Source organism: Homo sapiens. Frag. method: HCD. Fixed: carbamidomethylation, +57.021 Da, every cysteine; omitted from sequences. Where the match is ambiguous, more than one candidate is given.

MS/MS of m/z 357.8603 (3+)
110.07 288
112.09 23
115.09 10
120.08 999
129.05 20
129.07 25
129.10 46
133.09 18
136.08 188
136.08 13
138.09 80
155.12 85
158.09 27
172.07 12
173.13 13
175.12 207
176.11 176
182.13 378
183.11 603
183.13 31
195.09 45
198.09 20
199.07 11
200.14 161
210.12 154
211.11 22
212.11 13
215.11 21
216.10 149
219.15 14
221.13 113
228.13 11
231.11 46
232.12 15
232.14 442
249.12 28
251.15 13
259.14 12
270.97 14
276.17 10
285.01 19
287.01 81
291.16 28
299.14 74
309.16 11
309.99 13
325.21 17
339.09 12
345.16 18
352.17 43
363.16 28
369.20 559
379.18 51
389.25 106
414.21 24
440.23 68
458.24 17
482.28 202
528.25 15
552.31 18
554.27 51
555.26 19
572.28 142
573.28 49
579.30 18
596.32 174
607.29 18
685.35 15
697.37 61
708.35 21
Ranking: {"QVFTNIHGR": 0.99}
Monoisotopic mass: 1070.5621 Da
Mass error: -2.8 ppm
Intensity explained: 63%
Bond coverage: 7 of 8
Protein match: Complement C1r subcomponent (C1R, P00736)
Position in protein: 478-486
Organism: Homo sapiens
Order not shown by the fragments: Q1-V2
What each peak is: 110.07 -> H immonium, 112.09 -> R-NH3 immonium, 120.08 -> F immonium, 158.09 -> y(1)-NH3, 175.12 -> y(1), 195.09 -> internal HG, 198.09 -> internal TN-H2O, 200.14 -> a(2), 210.12 -> b(2)-H2O, 211.11 -> b(2)-NH3, 215.11 -> y(2)-NH3, 216.10 -> internal TN, 221.13 -> internal FT-CO, 228.13 -> b(2), 231.11 -> internal FT-H2O, 232.14 -> y(2), 249.12 -> internal FT, 251.15 -> internal IH, 345.16 -> internal FTN-H2O, 352.17 -> y(3)-NH3, 363.16 -> internal FTN, 369.20 -> y(3), 414.21 -> y(7)-NH3++, 440.23 -> b(8)-H2O++, 458.24 -> b(4)-H2O, 482.28 -> y(4), 572.28 -> b(5)-H2O, 579.30 -> y(5)-NH3, 596.32 -> y(5), 697.37 -> y(6)